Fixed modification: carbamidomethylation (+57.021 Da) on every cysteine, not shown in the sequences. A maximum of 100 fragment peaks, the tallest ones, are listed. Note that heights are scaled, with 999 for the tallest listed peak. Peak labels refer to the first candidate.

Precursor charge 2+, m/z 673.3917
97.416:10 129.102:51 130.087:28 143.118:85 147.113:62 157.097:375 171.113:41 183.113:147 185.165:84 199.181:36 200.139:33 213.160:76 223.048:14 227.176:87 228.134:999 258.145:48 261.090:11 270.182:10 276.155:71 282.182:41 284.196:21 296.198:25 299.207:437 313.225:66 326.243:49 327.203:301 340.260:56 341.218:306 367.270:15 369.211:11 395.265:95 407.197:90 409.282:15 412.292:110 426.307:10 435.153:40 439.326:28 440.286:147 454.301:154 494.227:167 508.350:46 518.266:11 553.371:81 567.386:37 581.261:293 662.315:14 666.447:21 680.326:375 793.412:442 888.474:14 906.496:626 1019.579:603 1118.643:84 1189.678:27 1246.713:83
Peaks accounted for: 129.102 -> a2, 130.087 -> y1-NH3, 143.118 -> AV-CO internal, 147.113 -> y1, 157.097 -> b2, 171.113 -> AV internal, 185.165 -> VI-CO internal, 199.181 -> IL-CO internal, 200.139 -> a3, 213.160 -> VI internal, 227.176 -> IL internal, 228.134 -> b3, 258.145 -> y2-H2O, 261.090 -> ME internal, 276.155 -> y2, 284.196 -> AVI internal, 299.207 -> a4, 326.243 -> VIL internal, 327.203 -> b4, 340.260 -> ILL internal, 341.218 -> GAVI internal, 407.197 -> y3, 412.292 -> a5, 435.153 -> SSME internal, 439.326 -> VILL internal, 440.286 -> b5, 494.227 -> y4, 553.371 -> b6, 581.261 -> y5, 662.315 -> y6-H2O, 680.326 -> y6, 793.412 -> y7, 906.496 -> y8, 1019.579 -> y9, 1118.643 -> y10, 1189.678 -> y11, 1246.713 -> y12
Candidate: VGAVILLVSSMEK
Conf.: near certain, 99%
Mods: none; Calculated mass: 1344.7687 Da; Matched intensity: 90%; Bonds covered: 12 of 12; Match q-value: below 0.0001; Organism: Nitrososphaera viennensis; Neutral mass: 1344.769 Da

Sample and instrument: The sample originates from Nitrososphaera viennensis EN76. Recorded for this sample: strain: EN76; material: cells; treatment: copper limitation (TETA chelator); time: 13 days; extract: TRIzol protein extract. Digestion protease: trypsin. The experiment used Q Exactive Plus as its mass spectrometer. Fragments with a clear isotope pattern were recalculated as singly charged ions.